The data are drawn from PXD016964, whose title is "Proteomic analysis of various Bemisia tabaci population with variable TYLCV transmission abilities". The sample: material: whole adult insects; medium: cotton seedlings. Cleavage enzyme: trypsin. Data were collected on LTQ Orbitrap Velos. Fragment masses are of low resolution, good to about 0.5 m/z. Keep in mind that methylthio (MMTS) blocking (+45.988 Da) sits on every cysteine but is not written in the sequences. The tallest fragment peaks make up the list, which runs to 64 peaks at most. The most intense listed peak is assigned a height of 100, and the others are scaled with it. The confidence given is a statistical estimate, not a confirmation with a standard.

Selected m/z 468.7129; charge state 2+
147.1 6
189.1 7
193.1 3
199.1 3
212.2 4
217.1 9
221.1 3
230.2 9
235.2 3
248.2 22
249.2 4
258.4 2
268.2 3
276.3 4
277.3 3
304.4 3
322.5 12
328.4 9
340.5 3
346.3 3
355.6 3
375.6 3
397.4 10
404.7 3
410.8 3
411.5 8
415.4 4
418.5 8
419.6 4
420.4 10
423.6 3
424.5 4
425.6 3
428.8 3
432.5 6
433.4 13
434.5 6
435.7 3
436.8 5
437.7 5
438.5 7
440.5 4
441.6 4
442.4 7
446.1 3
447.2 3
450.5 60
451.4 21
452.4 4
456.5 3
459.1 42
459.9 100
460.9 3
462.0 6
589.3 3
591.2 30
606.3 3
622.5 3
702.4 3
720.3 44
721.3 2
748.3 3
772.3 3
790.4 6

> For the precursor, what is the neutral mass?
Multiplying (m/z − 1.00728) by 2 gives a neutral mass of 935.411 Da.

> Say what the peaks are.
147.1 -> y1 | 591.2 -> y5 | 720.3 -> y6 | 217.1 -> b2 | 790.4 -> b7 | 702.4 -> y6-H2O | 199.1 -> b2-H2O | 772.3 -> b7-H2O | 189.1 -> a2 | 459.9 -> precursor-H2O^2 | 721.3 -> y6 iso1

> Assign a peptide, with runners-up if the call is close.
DTESEVEK, probability 99%

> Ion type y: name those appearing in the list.
y1, y5 and y6.